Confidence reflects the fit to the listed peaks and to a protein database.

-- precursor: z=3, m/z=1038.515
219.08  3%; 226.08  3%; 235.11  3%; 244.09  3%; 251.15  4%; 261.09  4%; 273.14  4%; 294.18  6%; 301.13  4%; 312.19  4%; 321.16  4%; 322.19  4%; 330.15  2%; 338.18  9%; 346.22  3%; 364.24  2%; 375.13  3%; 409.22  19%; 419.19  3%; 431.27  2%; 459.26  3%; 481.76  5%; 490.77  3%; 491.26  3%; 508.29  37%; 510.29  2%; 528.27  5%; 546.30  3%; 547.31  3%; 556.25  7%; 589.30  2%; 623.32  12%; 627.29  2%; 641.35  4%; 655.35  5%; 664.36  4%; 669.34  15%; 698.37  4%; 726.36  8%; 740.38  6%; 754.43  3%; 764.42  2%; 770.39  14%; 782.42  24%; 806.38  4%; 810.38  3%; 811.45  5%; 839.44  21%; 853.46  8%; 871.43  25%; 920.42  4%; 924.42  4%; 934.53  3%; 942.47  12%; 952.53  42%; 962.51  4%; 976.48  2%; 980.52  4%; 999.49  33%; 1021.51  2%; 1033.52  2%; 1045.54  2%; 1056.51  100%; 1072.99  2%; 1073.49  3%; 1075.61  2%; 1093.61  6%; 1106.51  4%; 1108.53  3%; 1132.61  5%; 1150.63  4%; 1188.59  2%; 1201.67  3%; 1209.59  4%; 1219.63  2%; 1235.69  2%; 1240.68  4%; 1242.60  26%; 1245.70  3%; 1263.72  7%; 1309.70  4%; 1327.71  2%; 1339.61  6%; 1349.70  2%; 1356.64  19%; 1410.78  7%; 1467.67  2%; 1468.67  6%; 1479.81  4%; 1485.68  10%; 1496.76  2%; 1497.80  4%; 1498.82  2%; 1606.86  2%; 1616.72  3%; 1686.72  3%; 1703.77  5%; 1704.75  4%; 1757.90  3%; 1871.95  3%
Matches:
  VAPSYAHLLPTLFSMENWGGATFDVAYR (confident, 99%)
Modified residues: none
Monoisotopic mass: 3112.5117 Da
Share of listed intensity explained: 76%
Backbone bonds with an ion: 20 of 27
Stretches of unproven order: V1-A6, P10-T11, Y27-R28
Explained peaks:
219.08: int. SM
226.08: int. EN-H2O
235.11: int. YA
244.09: int. EN
251.15: int. HL
261.09: int. ME
273.14: int. NW-CO
294.18: int. LPT-H2O
301.13: int. NW
312.19: int. LPT
321.16: y2-NH3
322.19: int. AHL
338.18: y2
364.24: int. HLL
375.13: int. MEN
409.22: y3
419.19: int. APSY
459.26: int. PTLF
491.26: y4-NH3
508.29: y4
546.30: int. PTLFS
556.25: int. PSYAH
589.30: b6
623.32: y5
669.34: int. PSYAHL
698.37: a7
726.36: b7
770.39: y6
811.45: a8
839.44: b8
871.43: y7
942.47: y8
952.53: b9
999.49: y9
1056.51: y10
1072.99: y19-NH3 2+
1073.49: y19-NH3 2+ iso1
1132.61: b11-H2O
1150.63: b11
1242.60: y11
1245.70: b12-H2O
1263.72: b12
1339.61: y12-NH3
1356.64: y12
1410.78: b13
1467.67: y13-H2O
1468.67: y13-NH3
1479.81: b14-H2O
1485.68: y13
1616.72: y14
1686.72: y15-NH3
1703.77: y15
1757.90: b16
1871.95: b17

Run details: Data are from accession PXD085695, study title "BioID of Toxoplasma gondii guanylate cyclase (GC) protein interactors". Sample: Toxoplasma gondii RH. Conditions of this sample: strain: RH; material: tachyzoites (purified from human foreskin fibroblasts); treatment: biotin 160 µM; time: 18 h; medium: D10 medium on human foreskin fibroblasts; extract: streptavidin pull-down of biotinylated proteins, on-bead trypsin digest. Proteolysis: trypsin. MS instrument: Q Exactive.